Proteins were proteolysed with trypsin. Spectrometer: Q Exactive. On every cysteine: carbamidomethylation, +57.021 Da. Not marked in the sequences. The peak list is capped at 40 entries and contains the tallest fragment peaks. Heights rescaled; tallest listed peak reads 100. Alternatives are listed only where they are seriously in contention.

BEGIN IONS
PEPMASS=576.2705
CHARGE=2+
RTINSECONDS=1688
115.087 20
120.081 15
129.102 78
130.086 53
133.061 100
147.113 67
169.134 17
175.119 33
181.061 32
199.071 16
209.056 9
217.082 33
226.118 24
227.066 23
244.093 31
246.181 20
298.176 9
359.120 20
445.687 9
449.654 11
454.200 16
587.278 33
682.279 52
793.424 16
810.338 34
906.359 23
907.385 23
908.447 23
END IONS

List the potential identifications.
DQDFN(deam)REVK
Estimated confidence: 0.90

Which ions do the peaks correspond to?
147.113  y1 +K
246.181  y2 +V
793.424  y6
908.447  y7 +D
244.093  b2 +DQ
359.120  b3 +D
906.359  b7
129.102  y1-18
130.086  y1-17
227.066  b2-17
120.081  immonium F